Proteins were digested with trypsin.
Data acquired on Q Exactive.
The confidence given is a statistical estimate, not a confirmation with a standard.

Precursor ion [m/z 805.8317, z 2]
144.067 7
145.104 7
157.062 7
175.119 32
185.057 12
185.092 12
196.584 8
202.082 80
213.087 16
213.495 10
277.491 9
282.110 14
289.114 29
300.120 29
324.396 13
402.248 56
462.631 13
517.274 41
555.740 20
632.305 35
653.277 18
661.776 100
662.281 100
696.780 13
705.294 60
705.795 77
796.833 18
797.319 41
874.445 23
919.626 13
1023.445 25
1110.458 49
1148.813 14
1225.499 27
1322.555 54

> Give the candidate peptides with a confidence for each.
- SNSPDSC(+45.99)NKDDQVR	confident

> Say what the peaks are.
175.119 = y1, 185.057 = b2-NH3, 185.092 = SP internal, 202.082 = b2, 213.087 = PD internal, 282.110 = SPD-H2O internal, 289.114 = b3, 300.120 = SPD internal, 402.248 = y3, 517.274 = y4, 555.740 = y9²⁺, 632.305 = y5, 661.776 = y11²⁺, 662.281 = y11²⁺+i, 696.780 = y12-NH3²⁺, 705.294 = y12²⁺, 705.795 = y12²⁺+i, 796.833 = precursor-H2O²⁺, 797.319 = precursor-NH3²⁺, 874.445 = y7, 1023.445 = y8, 1110.458 = y9, 1225.499 = y10, 1322.555 = y11

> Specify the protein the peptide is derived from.
Uncharacterized protein LOC103515486 (LOC103515486, A0A1S3DC36), residues 94 to 107.

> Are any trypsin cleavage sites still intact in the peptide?
1: after K9.

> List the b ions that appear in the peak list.
b2 and b3.